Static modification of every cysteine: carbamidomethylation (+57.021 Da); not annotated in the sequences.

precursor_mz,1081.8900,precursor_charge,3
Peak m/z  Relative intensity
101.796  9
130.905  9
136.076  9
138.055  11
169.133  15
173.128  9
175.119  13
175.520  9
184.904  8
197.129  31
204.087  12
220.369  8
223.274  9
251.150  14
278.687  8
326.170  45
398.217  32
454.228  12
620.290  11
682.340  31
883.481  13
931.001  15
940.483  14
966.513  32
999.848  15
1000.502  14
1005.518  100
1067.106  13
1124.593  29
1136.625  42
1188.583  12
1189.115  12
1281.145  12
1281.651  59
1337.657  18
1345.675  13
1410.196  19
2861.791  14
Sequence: LDPVEQGQ[+0.9840]EDTVAPEVAAEKPVGALLGPGAER, fair, 80% or LDPVEQ[+0.9840]GQEDTVAPEVAAEKPVGALLGPGAER, speculative, 5%
The fragments leave the site open.
Species: Homo sapiens
Fragment annotation (first sequence): [(1281.651, "y26(2+)"), (326.170, "b3"), (1136.625, "y12"), (966.513, "y20(2+)"), (398.217, "y8-NH3(2+)"), (197.129, "int(PV)"), (682.340, "b6"), (1410.196, "y28(2+)"), (169.133, "int(PV-CO)"), (931.001, "y19(2+)"), (883.481, "y9"), (175.119, "y1"), (1345.675, "y27(2+)"), (454.228, "int(PVEQ)")]

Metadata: The sample under study is from Homo sapiens. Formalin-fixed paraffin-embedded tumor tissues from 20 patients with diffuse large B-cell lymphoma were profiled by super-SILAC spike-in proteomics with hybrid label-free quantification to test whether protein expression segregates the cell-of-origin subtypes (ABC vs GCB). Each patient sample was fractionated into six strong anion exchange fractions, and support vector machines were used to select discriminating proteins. Sample conditions: material: formalin-fixed paraffin-embedded tumor tissue; clinical group: diffuse large B-cell lymphoma; mixed: patient tumor and super-SILAC cell line standard; extract: tryptic peptides, strong anion exchange fractionation. The digestion used trypsin. Ion dissociation was performed by HCD.